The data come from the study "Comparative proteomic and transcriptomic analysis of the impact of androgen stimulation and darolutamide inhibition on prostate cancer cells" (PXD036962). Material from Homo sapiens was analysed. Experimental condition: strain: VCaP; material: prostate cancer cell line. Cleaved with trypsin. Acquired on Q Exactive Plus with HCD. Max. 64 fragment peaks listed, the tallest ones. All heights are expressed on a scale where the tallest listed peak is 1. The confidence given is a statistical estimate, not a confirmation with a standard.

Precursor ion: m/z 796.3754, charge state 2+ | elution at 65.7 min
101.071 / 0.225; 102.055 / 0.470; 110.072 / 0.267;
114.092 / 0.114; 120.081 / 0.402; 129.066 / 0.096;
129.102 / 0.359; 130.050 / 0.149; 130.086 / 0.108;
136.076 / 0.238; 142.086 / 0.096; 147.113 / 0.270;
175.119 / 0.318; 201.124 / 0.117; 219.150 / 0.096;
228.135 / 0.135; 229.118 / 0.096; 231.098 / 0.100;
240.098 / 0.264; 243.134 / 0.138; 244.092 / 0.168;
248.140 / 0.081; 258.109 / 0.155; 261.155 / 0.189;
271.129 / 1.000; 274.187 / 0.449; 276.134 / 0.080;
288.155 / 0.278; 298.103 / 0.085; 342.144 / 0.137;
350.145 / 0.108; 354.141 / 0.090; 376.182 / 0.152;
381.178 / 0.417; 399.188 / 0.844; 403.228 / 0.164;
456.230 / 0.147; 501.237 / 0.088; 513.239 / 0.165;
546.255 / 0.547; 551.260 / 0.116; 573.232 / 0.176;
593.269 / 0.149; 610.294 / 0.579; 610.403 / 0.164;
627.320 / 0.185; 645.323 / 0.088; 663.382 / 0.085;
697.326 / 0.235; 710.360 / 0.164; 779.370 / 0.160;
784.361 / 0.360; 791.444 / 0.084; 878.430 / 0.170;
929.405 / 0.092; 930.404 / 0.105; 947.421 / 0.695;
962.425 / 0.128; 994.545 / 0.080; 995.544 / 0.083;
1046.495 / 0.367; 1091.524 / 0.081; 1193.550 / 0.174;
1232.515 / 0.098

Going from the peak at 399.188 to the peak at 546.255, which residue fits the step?
Measured gap 147.067 versus residue mass 147.068: a match to phenylalanine (F).

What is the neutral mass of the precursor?
The value is 1590.736 Da, the product of (m/z − 1.00728) and 2.

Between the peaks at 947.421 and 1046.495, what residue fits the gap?
The gap equals 99.074 and corresponds to valine (V), which has a residue mass of 99.068.

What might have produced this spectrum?
  (fo)-IEQFVYSSPHDNK (85%)
  none of these (15%)

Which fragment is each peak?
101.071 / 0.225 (imm. Q); 102.055 / 0.470 (imm. E); 110.072 / 0.267 (imm. H);
114.092 / 0.114 (a1); 120.081 / 0.402 (imm. F); 129.066 / 0.096 (?);
129.102 / 0.359 (y1-H2O); 130.050 / 0.149 (?); 130.086 / 0.108 (y1-NH3);
136.076 / 0.238 (imm. Y); 142.086 / 0.096 (b1); 147.113 / 0.270 (y1);
175.119 / 0.318 (?); 201.124 / 0.117 (?); 219.150 / 0.096 (?);
228.135 / 0.135 (?); 229.118 / 0.096 (?); 231.098 / 0.100 (?);
240.098 / 0.264 (int. EQ-H2O); 243.134 / 0.138 (a2); 244.092 / 0.168 (?);
248.140 / 0.081 (int. QF-CO); 258.109 / 0.155 (int. EQ); 261.155 / 0.189 (y2);
271.129 / 1.000 (b2); 274.187 / 0.449 (?); 276.134 / 0.080 (int. QF);
288.155 / 0.278 (?); 298.103 / 0.085 (?); 342.144 / 0.137 (?);
350.145 / 0.108 (int. PHD); 354.141 / 0.090 (?); 376.182 / 0.152 (y3);
381.178 / 0.417 (b3-H2O); 399.188 / 0.844 (b3); 403.228 / 0.164 (?);
456.230 / 0.147 (?); 501.237 / 0.088 (?); 513.239 / 0.165 (y4);
546.255 / 0.547 (b4); 551.260 / 0.116 (?); 573.232 / 0.176 (?);
593.269 / 0.149 (y5-NH3); 610.294 / 0.579 (y5); 610.403 / 0.164 (?);
627.320 / 0.185 (?); 645.323 / 0.088 (b5); 663.382 / 0.085 (?);
697.326 / 0.235 (y6); 710.360 / 0.164 (?); 779.370 / 0.160 (?);
784.361 / 0.360 (y7); 791.444 / 0.084 (?); 878.430 / 0.170 (?);
929.405 / 0.092 (y8-H2O); 930.404 / 0.105 (y8-H2O M+1); 947.421 / 0.695 (y8);
962.425 / 0.128 (?); 994.545 / 0.080 (?); 995.544 / 0.083 (?);
1046.495 / 0.367 (y9); 1091.524 / 0.081 (?); 1193.550 / 0.174 (y10);
1232.515 / 0.098 (?)

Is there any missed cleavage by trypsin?
No missed sites.